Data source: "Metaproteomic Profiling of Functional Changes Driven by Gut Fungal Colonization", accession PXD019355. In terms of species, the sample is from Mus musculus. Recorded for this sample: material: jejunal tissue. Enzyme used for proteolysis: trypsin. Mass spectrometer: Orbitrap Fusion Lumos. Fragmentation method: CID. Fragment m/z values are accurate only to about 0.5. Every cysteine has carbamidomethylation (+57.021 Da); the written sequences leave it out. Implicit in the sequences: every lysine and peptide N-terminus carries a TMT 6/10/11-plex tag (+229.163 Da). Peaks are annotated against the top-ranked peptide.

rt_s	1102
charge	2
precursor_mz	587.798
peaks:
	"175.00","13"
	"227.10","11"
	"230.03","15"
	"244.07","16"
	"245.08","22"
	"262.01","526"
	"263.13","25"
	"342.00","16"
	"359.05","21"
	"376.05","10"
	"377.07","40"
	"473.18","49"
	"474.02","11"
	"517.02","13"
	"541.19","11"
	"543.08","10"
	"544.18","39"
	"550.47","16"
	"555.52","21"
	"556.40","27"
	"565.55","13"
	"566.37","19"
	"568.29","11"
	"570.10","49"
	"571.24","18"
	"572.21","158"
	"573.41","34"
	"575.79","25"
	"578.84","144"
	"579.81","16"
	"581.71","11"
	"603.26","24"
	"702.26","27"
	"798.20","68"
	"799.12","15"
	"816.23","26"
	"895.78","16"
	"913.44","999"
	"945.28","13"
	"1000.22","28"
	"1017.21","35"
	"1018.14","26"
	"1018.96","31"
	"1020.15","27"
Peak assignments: 262.01 y2, 377.07 y3, 603.26 y5, 702.26 y6, 816.23 y7, 473.18 b2, 572.21 b3, 913.44 b6, 1000.22 b7, 544.18 a3, 578.84 parent-H2O²⁺, 474.02 b2 13C, 573.41 b3 13C
Proposed peptide: ENVPEDSR
Est. probability: 99%
Calculated mass: 1173.5829 Da | Explained intensity: 77% | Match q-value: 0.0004 | Protein: Adapter Sh3bgrl (Sh3bgrl, Q9JJU8) | Residues: 51-58